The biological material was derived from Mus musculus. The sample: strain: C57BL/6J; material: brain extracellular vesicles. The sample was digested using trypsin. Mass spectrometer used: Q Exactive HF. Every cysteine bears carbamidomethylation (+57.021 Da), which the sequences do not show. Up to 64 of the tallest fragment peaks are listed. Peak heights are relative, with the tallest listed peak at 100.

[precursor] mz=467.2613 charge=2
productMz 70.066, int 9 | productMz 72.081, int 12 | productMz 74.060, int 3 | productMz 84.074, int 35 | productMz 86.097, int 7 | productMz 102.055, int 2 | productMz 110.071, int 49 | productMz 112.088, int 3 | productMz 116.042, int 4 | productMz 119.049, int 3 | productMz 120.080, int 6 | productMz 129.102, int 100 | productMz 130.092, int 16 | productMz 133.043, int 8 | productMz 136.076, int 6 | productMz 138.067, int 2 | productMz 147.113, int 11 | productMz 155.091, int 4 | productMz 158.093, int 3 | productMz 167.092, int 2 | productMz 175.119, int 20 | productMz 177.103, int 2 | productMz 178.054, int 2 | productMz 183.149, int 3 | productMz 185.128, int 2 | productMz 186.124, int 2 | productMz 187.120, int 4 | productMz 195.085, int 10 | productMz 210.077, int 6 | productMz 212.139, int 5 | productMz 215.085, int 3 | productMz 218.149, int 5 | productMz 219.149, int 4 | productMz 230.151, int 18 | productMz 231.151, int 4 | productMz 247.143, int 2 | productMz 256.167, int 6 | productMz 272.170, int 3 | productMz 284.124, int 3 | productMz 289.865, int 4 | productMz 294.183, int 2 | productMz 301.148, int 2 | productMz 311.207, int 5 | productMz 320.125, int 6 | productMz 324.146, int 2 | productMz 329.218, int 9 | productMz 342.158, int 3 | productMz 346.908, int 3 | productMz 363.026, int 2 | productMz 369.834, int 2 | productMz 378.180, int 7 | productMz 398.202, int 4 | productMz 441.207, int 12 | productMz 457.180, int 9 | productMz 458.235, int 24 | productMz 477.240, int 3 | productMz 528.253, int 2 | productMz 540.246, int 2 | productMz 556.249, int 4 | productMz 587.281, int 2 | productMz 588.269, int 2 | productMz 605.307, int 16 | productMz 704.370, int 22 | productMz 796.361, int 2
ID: TKVFPGER (0.95)
Calculated mass: 932.5080 Da
Precursor mass error: +0.1 ppm
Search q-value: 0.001
From protein: Synaptic vesicle glycoprotein 2A (Sv2a, Q9JIS5)
Organism: Mus musculus
Measured neutral mass: 932.508 Da
Fragment matches:
| m/z | ion |
|---|---|
| 70.066 | Imm-P |
| 72.081 | Imm-V |
| 74.060 | a1 |
| 102.055 | Imm-E |
| 112.088 | Imm-R-17 |
| 120.080 | Imm-F |
| 158.093 | y1-17 |
| 175.119 | y1 |
| 212.139 | b2-18 |
| 230.151 | b2 |
| 284.124 | internal PGE |
| 311.207 | b3-18 |
| 329.218 | b3 |
| 441.207 | y4-17 |
| 458.235 | y4 |
| 588.269 | y5-17 |
| 605.307 | y5 |
| 704.370 | y6 |
Probably mixed in: HGFDVCAK (2+, m/z 467.22): y1 147.113, y2 218.149, b3 342.158, y3 378.180, b4 457.180, b5 556.249, y7 796.361